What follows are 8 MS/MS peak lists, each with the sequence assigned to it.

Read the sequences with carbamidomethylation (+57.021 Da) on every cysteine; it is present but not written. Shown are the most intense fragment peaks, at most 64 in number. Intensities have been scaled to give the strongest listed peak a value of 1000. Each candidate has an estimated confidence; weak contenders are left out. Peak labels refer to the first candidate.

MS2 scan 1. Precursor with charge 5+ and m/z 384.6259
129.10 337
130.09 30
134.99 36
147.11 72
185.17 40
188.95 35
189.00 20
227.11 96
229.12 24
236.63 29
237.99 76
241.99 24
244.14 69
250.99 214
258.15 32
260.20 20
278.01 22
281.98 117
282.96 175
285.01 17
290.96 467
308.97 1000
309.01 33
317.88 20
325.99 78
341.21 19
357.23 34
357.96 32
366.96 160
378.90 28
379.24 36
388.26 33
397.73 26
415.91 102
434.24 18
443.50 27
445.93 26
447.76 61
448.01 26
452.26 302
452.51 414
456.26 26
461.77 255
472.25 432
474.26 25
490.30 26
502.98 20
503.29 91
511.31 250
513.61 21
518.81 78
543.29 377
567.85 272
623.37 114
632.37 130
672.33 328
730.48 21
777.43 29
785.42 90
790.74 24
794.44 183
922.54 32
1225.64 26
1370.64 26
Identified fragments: 147.11 -> y1 +K, 260.20 -> y2 +I, 388.26 -> y3 +Q, 503.29 -> y4 +D, 794.44 -> y6 +YK, 397.73 -> y6^2, 922.54 -> y7 +K, 461.77 -> y7^2, 511.31 -> y8^2 +V, 341.21 -> y8^3, 567.85 -> y9^2 +L, 378.90 -> y9^3, 632.37 -> y10^2 +E, 357.23 -> b3 +ISR, 785.42 -> b7, 129.10 -> y1-18, 130.09 -> y1-17, 623.37 -> y10-18^2, 456.26 -> RLDA internal, 472.25 -> SRLD internal, 379.24 -> y9^3 isotope
Best hit: ISRLDAELVKYKDQIK (almost certain)
Calculated monoisotopic mass: 1918.0888 Da
Share of listed intensity explained: 34%
Source protein: Charged multivesicular body protein 5 (CHMP5, Q9NZZ3)
Protein's organism: Homo sapiens
Measured neutral mass: 1918.093 Da

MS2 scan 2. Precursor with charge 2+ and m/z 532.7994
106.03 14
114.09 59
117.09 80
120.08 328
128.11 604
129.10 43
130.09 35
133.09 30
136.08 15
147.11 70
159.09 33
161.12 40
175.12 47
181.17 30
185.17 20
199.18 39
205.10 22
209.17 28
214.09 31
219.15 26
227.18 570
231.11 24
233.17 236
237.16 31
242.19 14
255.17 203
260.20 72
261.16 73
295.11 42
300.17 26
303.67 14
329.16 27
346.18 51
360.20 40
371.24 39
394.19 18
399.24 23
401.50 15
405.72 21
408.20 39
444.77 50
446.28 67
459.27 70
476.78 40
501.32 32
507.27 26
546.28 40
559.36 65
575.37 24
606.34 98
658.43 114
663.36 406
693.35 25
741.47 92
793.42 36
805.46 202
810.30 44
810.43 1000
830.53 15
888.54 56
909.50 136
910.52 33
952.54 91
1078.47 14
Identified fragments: 175.12 -> y1 +R, 346.18 -> y3 +NG, 303.67 -> y5^2 +FL, 663.36 -> y6 +G, 810.43 -> y7 +F, 909.50 -> y8 +V, 255.17 -> b2 +(+42.01)-LV, 329.16 -> y3-17, 237.16 -> b2-18, 128.11 -> a1, 227.18 -> a2, 205.10 -> FG internal, 120.08 -> Imm-F
Best hit: (+42.01)-LVFGFLNGR (almost certain)
Calculated monoisotopic mass: 1063.5815 Da
Share of listed intensity explained: 58%
Source protein: Purine nucleoside phosphorylase (PNP, P00491)
Protein's organism: Homo sapiens
Measured neutral mass: 1063.584 Da
Probable co-eluting peptide: LFM(+15.99)VLWLK, charge 2, m/z 533.31; its peaks: 147.11 -> y1, 260.20 -> y2, 261.16 -> b2, 408.20 -> b3, 446.28 -> y3, 559.36 -> y4, 658.43 -> y5, 805.46 -> y6, 952.54 -> y7

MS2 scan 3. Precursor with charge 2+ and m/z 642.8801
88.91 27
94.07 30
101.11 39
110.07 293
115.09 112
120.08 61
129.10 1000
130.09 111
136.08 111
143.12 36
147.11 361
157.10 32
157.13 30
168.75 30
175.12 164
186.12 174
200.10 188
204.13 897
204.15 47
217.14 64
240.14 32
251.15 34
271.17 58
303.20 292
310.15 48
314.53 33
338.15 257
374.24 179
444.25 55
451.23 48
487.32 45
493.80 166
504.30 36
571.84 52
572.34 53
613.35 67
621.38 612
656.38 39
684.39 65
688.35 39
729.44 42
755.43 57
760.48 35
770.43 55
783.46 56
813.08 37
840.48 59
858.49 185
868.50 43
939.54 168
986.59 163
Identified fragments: 147.11 -> y1 +K, 204.13 -> y2 +G, 303.20 -> y3 +V, 374.24 -> y4 +A, 487.32 -> y5 +L, 729.44 -> y7 +EL, 858.49 -> y8 +E, 986.59 -> y9 +K, 493.80 -> y9^2, 571.84 -> y11^2 +GV, 200.10 -> b2 +(+43.01)-VG, 129.10 -> y1-18, 130.09 -> y1-17, 186.12 -> y2-18, 840.48 -> y8-18, 115.09 -> a1, 271.17 -> a3, 157.10 -> GV internal, 101.11 -> Imm-K
Best hit: (+43.01)-VGVKEELLAVGK (almost certain)
Calculated monoisotopic mass: 1283.7449 Da
Share of listed intensity explained: 60%
Source protein: Proliferation marker protein Ki-67 (MKI67, P46013)
Protein's organism: Homo sapiens
Measured neutral mass: 1283.746 Da

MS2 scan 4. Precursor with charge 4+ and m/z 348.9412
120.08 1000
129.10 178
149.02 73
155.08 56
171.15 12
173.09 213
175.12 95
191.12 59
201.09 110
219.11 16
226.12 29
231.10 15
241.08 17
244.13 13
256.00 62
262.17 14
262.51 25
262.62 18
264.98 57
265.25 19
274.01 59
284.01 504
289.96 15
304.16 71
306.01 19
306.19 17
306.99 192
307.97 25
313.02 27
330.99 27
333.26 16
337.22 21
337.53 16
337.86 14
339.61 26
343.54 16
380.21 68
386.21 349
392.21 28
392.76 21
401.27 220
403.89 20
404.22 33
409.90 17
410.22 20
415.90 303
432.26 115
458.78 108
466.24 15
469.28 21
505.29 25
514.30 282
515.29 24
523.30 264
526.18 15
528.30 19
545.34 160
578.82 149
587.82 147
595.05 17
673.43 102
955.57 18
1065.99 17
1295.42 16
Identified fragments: 175.12 -> y1 +R, 304.16 -> y2 +E, 432.26 -> y3 +K, 545.34 -> y4 +L, 673.43 -> y5 +K, 337.22 -> y5^2, 401.27 -> y6^2 +K, 458.78 -> y7^2 +D, 306.19 -> y7^3, 523.30 -> y8^2 +E, 587.82 -> y9^2 +E, 392.21 -> y9^3, 415.90 -> y10^3 +A, 219.11 -> b2 +FA, 514.30 -> y8-18^2, 578.82 -> y9-18^2, 191.12 -> a2, 173.09 -> AE-28 internal, 201.09 -> AE internal, 244.13 -> DK internal, 120.08 -> Imm-F
Best hit: FAEEDKKLKER (almost certain)
Calculated monoisotopic mass: 1391.7409 Da
Share of listed intensity explained: 61%
Source protein: Endoplasmic reticulum chaperone BiP (HSPA5, P11021)
Protein's organism: Homo sapiens
Measured neutral mass: 1391.736 Da

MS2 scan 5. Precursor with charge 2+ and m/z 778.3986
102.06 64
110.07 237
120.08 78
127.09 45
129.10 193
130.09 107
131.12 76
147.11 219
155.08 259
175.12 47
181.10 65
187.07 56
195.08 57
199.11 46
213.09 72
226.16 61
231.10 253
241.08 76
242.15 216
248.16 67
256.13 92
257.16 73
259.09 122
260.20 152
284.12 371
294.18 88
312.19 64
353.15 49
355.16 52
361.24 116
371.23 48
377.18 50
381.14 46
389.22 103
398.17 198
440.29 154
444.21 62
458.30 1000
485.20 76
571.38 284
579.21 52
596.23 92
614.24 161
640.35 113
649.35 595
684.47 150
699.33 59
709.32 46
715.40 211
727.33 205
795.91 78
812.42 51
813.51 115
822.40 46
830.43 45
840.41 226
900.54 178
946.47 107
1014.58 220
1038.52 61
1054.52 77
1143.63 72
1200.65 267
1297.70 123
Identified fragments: 147.11 -> y1 +K, 260.20 -> y2 +L, 361.24 -> y3 +T, 458.30 -> y4 +P, 571.38 -> y5 +L, 684.47 -> y6 +I, 813.51 -> y7 +E, 900.54 -> y8 +S, 1014.58 -> y9 +N, 1143.63 -> y10 +E, 1200.65 -> y11 +G, 1297.70 -> y12 +P, 649.35 -> y12^2, 259.09 -> b2 +Q(+0.98)E, 129.10 -> y1-18, 130.09 -> y1-17, 440.29 -> y4-18, 640.35 -> y12-18^2, 241.08 -> b2-18, 102.06 -> a1, 231.10 -> a2, 127.09 -> PG-28 internal, 155.08 -> PG internal, 181.10 -> PT-18 internal, 187.07 -> GE internal, 199.11 -> PT internal, 284.12 -> EPG internal, 294.18 -> LPT-18 internal, 312.19 -> LPT internal, 398.17 -> PGEN internal, 444.21 -> NSEI internal, 485.20 -> PGENS internal, 614.24 -> PGENSE internal
Best hit: Q(+0.98)EPGENSEILPTLK (almost certain)
Calculated monoisotopic mass: 1554.7777 Da
Share of listed intensity explained: 69%
Source protein: Glutathione peroxidase 3 (GPX3, P22352)
Protein's organism: Homo sapiens
Measured neutral mass: 1554.783 Da

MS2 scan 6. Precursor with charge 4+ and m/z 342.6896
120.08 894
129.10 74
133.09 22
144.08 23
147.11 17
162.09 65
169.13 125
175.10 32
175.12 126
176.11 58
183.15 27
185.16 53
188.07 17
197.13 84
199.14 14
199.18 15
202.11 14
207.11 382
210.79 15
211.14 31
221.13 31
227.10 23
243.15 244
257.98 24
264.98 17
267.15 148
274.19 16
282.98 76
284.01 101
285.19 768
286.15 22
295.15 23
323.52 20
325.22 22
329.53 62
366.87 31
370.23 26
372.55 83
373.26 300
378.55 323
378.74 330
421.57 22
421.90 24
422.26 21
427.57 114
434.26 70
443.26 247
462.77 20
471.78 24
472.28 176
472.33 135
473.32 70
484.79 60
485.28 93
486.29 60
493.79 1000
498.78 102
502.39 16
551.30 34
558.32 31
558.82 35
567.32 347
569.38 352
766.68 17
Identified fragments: 175.12 -> y1 +R, 472.28 -> y4 +PIS, 378.74 -> y6^2 +KR, 443.26 -> y7^2 +E, 493.79 -> y8^2 +T, 329.53 -> y8^3, 567.32 -> y9^2 +F, 378.55 -> y9^3, 427.57 -> y10^3 +F, 370.23 -> y6-17^2, 434.26 -> y7-18^2, 484.79 -> y8-18^2, 485.28 -> y8-17^2, 558.32 -> y9-18^2, 207.11 -> a2, 183.15 -> PI-28 internal, 211.14 -> PI internal, 267.15 -> FF-28 internal, 295.15 -> FF internal, 120.08 -> Imm-F, 558.82 -> y9-18^2 isotope
Best hit: SFFTEKRPISR (almost certain)
Calculated monoisotopic mass: 1366.7357 Da
Share of listed intensity explained: 58%
Source protein: Transmembrane emp24 domain-containing protein 3 (TMED3, Q9Y3Q3)
Protein's organism: Homo sapiens
Measured neutral mass: 1366.729 Da

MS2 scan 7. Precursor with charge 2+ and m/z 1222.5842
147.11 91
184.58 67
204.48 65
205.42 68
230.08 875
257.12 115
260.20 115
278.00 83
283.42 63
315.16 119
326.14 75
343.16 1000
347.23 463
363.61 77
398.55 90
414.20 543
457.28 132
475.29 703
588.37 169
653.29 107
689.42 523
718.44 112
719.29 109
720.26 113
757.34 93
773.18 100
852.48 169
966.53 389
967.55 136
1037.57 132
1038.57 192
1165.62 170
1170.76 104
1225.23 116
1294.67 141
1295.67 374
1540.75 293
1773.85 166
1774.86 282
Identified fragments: 147.11 -> y1 +K, 260.20 -> y2 +L, 347.23 -> y3 +S, 475.29 -> y4 +Q, 588.37 -> y5 +I, 689.42 -> y6 +T, 852.48 -> y7 +Y, 966.53 -> y8 +N, 1037.57 -> y9 +A, 1165.62 -> y10 +Q, 1294.67 -> y11 +E, 1773.85 -> y15, 230.08 -> b2 +DN, 343.16 -> b3 +L, 414.20 -> b4 +A, 757.34 -> b7 +QQS, 457.28 -> y4-18, 326.14 -> b3-17, 653.29 -> b6-17, 315.16 -> a3, 257.12 -> QQ internal, 1038.57 -> y9 isotope, 1295.67 -> y11 isotope, 1774.86 -> y15 isotope
Best hit: DNLAQQSFNMEQANYTIQSLK with an M+1 precursor (highly likely)
Calculated monoisotopic mass: 2442.1485 Da
Share of listed intensity explained: 82%
Source protein: Charged multivesicular body protein 5 (CHMP5, Q9NZZ3)
Protein's organism: Homo sapiens
Measured neutral mass: 2443.154 Da (M+1 peak)

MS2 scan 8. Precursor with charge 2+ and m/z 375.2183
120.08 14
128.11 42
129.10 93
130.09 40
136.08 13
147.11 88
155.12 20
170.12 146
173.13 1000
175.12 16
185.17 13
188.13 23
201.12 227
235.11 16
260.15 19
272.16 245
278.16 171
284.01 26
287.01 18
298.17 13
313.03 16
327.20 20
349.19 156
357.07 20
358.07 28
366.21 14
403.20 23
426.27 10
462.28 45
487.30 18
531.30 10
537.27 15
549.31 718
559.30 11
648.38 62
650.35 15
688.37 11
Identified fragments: 147.11 -> y1 +K, 278.16 -> y2 +M, 349.19 -> y3 +A, 462.28 -> y4 +L, 549.31 -> y5 +S, 648.38 -> y6 +V, 201.12 -> b2 +TV, 129.10 -> y1-18, 130.09 -> y1-17, 260.15 -> y2-18, 531.30 -> y5-18, 173.13 -> a2, 366.21 -> prec-18^2, 272.16 -> SLA internal, 403.20 -> SLAM internal
Best hit: TVSLAMK (almost certain)
Calculated monoisotopic mass: 748.4153 Da
Share of listed intensity explained: 85%
Source protein: N-formyl peptide receptor 2 (FPR2, P25090)
Protein's organism: Homo sapiens
Measured neutral mass: 748.422 Da

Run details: Source organism: Homo sapiens. Proteins were cut into peptides with trypsin. Fragmentation used: HCD.